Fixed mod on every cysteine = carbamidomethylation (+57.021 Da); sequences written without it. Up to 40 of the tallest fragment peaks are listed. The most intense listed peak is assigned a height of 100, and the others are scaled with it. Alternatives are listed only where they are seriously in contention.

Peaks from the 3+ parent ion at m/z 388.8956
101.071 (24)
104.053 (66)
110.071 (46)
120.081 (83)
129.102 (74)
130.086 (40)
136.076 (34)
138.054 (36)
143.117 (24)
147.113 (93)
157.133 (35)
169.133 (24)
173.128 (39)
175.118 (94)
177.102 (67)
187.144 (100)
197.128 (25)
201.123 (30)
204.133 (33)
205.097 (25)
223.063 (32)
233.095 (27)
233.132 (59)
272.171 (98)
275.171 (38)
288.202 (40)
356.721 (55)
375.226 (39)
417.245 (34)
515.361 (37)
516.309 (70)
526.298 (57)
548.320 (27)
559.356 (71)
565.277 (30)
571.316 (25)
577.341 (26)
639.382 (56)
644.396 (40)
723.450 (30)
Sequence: IGGDVHVLVAGK
Chance of being right: 90%
Monoisotopic mass: 1163.6663 Da
Error: -1.1 ppm
Intensity explained: 23%
Neutral mass: 1163.665 Da
Stretches of unproven order: G2-V5, H6-V9
Ion assignments: 147.113 y1, 129.102 y1-H2O, 526.298 y11++, 110.071 immonium H, 130.086 y1-NH3, 275.171 y3, 204.133 y2, 723.450 y7, 143.117 a2

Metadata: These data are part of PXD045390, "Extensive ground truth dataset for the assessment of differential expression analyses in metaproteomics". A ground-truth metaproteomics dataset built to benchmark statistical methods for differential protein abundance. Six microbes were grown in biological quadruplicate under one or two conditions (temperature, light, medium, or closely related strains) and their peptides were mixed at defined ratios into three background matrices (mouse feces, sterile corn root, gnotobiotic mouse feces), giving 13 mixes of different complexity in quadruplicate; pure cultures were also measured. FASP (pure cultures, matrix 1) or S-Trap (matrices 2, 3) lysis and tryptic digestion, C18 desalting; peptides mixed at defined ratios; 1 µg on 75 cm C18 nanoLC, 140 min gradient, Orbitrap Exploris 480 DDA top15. Digestion: trypsin. Peptides were fragmented with HCD and the spectra were recorded on Orbitrap Exploris 480.